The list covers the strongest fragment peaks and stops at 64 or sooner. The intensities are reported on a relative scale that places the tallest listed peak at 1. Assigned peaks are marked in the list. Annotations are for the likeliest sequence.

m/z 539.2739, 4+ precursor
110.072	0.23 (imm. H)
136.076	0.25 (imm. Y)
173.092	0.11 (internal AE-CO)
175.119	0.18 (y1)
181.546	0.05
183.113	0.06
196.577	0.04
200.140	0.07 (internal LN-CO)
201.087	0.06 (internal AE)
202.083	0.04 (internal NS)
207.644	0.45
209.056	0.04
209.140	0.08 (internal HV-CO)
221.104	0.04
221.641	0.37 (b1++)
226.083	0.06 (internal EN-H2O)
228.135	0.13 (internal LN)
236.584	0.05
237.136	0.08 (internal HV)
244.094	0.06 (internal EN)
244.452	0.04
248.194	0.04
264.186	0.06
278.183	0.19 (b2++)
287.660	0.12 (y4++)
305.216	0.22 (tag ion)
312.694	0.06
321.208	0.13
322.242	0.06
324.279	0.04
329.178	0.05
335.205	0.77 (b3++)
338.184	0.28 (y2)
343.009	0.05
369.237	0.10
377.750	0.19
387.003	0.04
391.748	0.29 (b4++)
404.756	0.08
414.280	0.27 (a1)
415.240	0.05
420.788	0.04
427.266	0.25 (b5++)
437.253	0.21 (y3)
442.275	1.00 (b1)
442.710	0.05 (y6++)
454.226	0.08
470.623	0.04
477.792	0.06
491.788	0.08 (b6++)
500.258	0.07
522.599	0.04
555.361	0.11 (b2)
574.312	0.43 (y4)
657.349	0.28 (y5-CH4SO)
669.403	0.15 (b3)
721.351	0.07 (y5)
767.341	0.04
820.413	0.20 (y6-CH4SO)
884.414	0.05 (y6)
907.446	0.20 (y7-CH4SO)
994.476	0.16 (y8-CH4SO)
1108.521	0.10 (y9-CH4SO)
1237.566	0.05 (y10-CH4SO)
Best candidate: (+304.21)-HLNLAENSSYM(+15.99)HVYR
Assignment confidence: 99%
Modifications: a TMTpro tag on the N-terminus and oxidation on M11
Monoisotopic mass: 2153.0649 Da
Precursor error: +0.8 ppm
Matched intensity: 78%
Backbone bonds with an ion: 12 of 14
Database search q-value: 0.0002
Species: Mus musculus
Order not shown by the fragments: N7-S9

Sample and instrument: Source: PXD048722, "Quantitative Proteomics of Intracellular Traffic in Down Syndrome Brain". Organism(s): Mus musculus. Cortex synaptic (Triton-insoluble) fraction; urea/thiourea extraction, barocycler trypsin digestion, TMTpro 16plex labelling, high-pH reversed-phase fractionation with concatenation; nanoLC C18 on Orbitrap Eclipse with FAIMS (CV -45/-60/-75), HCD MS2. Sample conditions: strain: Ts65Dn x B6C3F1 offspring; material: cerebral cortex synaptic fraction; extract: Triton-insoluble synaptic fraction. Digestion protease: trypsin.